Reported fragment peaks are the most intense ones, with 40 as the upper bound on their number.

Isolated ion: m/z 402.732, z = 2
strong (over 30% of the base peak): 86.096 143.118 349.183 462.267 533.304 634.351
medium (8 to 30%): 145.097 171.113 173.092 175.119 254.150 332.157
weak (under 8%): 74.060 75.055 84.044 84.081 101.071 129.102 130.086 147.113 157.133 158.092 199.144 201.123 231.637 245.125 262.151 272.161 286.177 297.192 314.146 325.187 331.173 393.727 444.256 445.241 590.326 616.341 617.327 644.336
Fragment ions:
mz,ion
74.060,imm(T)
86.096,imm(L/I)
143.118,a2
145.097,int TA-CO
158.092,y1-NH3
171.113,b2
173.092,int TA
175.119,y1
201.123,int IS
231.637,y4^2
245.125,y2-NH3
254.150,b3-H2O
262.151,y2
272.161,b3
286.177,int ITA
325.187,b4-H2O
331.173,y3-H2O
332.157,y3-NH3
349.183,y3
393.727,precursor-H2O^2
444.256,y4-H2O
445.241,y4-NH3
462.267,y4
533.304,y5
616.341,y6-H2O
617.327,y6-NH3
634.351,y6
Peptide: GITAISSR
Confidence in the match: very strong, 99%
Molecular formula: C33H61N11O12
Calculated mass: 803.4501 Da
Intensity explained: 90%
Bonds covered: 6 of 7
Organism: Pisum sativum
Measured neutral mass: 803.449 Da
Residues whose order the peaks leave open: G1-I2

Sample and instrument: The analysed material came from Lathyrus oleraceus. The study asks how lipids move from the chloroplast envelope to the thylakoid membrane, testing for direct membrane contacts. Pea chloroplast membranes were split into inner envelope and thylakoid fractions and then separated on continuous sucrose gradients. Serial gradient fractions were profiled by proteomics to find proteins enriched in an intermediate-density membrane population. Recorded for this sample: material: chloroplast membrane fraction; extract: sucrose gradient membrane fraction, in-gel tryptic digest. Digestion: trypsin. Instrument for these spectra: Orbitrap Eclipse.